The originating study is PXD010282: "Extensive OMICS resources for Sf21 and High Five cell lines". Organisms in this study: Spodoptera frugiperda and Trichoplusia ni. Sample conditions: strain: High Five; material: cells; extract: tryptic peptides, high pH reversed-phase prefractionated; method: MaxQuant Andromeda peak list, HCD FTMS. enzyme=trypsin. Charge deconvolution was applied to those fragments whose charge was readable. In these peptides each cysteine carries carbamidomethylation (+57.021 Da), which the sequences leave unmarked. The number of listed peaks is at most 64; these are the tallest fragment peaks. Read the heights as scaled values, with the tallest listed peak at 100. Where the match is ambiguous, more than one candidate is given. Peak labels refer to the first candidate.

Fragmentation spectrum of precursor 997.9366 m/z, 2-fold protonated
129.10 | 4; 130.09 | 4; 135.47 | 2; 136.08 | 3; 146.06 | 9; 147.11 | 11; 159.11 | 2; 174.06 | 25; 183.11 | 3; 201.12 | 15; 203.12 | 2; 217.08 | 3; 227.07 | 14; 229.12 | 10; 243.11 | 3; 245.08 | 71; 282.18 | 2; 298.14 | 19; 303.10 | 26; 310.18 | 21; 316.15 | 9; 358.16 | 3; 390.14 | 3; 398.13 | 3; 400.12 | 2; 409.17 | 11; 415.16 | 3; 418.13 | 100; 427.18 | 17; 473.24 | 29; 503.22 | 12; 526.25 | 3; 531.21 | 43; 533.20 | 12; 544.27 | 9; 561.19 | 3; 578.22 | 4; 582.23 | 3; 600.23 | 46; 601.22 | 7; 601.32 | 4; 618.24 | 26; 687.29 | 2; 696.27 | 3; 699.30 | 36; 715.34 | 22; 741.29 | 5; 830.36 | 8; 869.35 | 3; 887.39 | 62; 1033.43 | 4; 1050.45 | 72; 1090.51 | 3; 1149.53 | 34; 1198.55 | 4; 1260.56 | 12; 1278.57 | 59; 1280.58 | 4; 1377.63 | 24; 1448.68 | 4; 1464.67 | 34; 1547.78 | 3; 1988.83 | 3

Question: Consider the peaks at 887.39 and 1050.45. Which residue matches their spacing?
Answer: For a gap of 163.06, the match is tyrosine (Y), with residue mass 163.06.

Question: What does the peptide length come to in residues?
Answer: 17 residues long.

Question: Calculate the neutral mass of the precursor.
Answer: With 1.00728 as the proton mass, (m/z − 1.00728) × 2 = 1993.859 Da.

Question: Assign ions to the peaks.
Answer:
m/z 147.11: y1 +K
m/z 310.18: y2 +Y
m/z 473.24: y3 +Y
m/z 544.27: y4 +A
m/z 715.34: y6 +NG
m/z 830.36: y7 +D
m/z 887.39: y8 +G
m/z 1050.45: y9 +Y
m/z 1149.53: y10 +V
m/z 1278.57: y11 +E
m/z 1377.63: y12 +V
m/z 1464.67: y13 +S
m/z 174.06: b1 +(ac)-M
m/z 303.10: b2 +E
m/z 418.13: b3 +D
m/z 531.21: b4 +L
m/z 618.24: b5 +S
m/z 129.10: y1-H2O
m/z 130.09: y1-NH3
m/z 1033.43: y9-NH3
m/z 1260.56: y11-H2O
m/z 400.12: b3-H2O
m/z 600.23: b5-H2O
m/z 699.30: b6-H2O
m/z 146.06: a1
m/z 390.14: a3
m/z 503.22: a4
m/z 183.11: int. LS-H2O
m/z 201.12: int. LS
m/z 217.08: int. ED-CO
m/z 227.07: int. ED-H2O
m/z 229.12: int. DL
m/z 243.11: int. NGA
m/z 245.08: int. ED
m/z 298.14: int. DLS-H2O
m/z 316.15: int. DLS
m/z 358.16: int. EDL
m/z 136.08: Y immonium

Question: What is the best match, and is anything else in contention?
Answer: (ac)-MEDLSVEVYGDNGAYYK
Confidence: confident, 99%
Competing matches: none close